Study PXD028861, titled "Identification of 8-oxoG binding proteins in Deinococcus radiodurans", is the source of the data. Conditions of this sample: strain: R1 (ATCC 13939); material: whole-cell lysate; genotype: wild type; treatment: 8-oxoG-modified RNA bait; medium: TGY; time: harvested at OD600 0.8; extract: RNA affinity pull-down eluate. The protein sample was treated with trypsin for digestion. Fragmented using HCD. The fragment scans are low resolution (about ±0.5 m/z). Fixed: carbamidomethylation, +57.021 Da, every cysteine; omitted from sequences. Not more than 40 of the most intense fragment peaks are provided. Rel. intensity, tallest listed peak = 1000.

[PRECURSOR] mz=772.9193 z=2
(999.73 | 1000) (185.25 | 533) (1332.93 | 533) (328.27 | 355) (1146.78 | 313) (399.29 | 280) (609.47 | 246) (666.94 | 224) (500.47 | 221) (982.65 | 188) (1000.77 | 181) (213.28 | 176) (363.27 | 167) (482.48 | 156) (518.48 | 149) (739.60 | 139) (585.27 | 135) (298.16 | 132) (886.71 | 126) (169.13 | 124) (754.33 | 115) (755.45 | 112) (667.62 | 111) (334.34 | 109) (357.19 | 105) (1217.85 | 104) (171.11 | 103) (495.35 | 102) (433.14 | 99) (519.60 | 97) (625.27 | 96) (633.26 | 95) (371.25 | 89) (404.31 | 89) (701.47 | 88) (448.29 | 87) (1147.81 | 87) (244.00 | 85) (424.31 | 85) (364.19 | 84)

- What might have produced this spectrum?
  {"VIDAFPIRKEDEL": "99%"}

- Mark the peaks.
  - a2, 185.25
- b2, 213.28
- b3, 328.27
- b4, 399.29
- y8(2+), 500.47
- a5, 518.48
- y10(2+), 609.47
- y11(2+), 666.94
- y8-17, 982.65
- y8, 999.73
- y8 M+1, 1000.77
- y9, 1146.78
- y9 M+1, 1147.81
- y10, 1217.85
- y11, 1332.93

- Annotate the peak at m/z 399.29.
  That peak, m/z 399.29, is b4: the first 4 residues (VIDA), charge 1+.

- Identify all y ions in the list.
  y8, y9, y10 and y11.

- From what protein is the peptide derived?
  DNA gyrase subunit A (gyrA, Q9RT53), residues 800 to 812.

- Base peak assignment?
  The signal at m/z 999.73 corresponds to y8, namely the last 8 residues (PIRKEDEL), charge 1+.